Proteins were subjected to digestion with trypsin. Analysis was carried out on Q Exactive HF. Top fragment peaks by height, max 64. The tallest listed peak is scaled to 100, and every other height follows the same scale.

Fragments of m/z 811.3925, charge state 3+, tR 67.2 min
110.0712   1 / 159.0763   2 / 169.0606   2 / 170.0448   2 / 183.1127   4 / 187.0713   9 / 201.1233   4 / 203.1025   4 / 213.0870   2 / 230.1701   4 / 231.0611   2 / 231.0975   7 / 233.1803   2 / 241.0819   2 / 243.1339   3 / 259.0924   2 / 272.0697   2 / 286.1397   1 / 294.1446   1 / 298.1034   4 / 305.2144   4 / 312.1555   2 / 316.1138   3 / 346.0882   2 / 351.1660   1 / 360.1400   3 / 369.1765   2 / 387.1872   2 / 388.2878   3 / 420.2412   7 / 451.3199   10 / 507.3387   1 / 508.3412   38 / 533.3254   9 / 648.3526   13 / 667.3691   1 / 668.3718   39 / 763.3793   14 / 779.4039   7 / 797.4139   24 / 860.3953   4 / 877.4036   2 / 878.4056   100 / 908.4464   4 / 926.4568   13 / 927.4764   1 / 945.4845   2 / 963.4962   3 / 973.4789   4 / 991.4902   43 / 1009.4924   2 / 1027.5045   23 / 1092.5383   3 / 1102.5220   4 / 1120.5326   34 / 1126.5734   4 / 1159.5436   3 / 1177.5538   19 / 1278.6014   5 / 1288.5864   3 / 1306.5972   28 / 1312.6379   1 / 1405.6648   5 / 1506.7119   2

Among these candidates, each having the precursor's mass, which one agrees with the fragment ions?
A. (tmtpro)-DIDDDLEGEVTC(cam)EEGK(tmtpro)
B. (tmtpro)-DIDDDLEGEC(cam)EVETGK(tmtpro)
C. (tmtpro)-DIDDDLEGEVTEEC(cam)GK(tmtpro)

(tmtpro)-DIDDDLEGEVTEEC(cam)GK(tmtpro), listed as C. The matched b and y ions number 17 for A, 13 for B and 19 for C.

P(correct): 0.99
Fragment annotation: y1+ +K(tmtpro) = 451.3199; y2+ +G = 508.3412; y3+ +C(cam) = 668.3718; y4+ +E = 797.4139; y5+ +E = 926.4568; y6+ +T = 1027.5045; y7+ +V = 1126.5734; y9+ +GE = 1312.6379; b1+ +(tmtpro)-D = 420.2412; b2+ +I = 533.3254; b3+ +D = 648.3526; b4+ +D = 763.3793; b5+ +D = 878.4056; b6+ +L = 991.4902; b7+ +E = 1120.5326; b8+ +G = 1177.5538; b9+ +E = 1306.5972; b10+ +V = 1405.6648; b11+ +T = 1506.7119; y4-H2O+ = 779.4039; y5-H2O+ = 908.4464; y6-H2O+ = 1009.4924; b5-H2O+ = 860.3953; b6-H2O+ = 973.4789; b7-H2O+ = 1102.5220; b8-H2O+ = 1159.5436; b9-H2O+ = 1288.5864; a6+ = 963.4962; a7+ = 1092.5383; a9+ = 1278.6014; int. EG-CO = 159.0763; int. EG-H2O = 169.0606; int. VT-H2O = 183.1127; int. EG = 187.0713; int. VT = 201.1233; int. TE-CO = 203.1025; int. TE-H2O = 213.0870; int. DD = 231.0611; int. TE = 231.0975; int. EE-H2O = 241.0819; int. LE = 243.1339; int. EE = 259.0924; int. GEV = 286.1397; int. EGE-H2O = 298.1034; int. EGE = 316.1138; int. DDD = 346.0882; int. TEE = 360.1400; int. GEVT = 387.1872; cleaved tag = 305.2144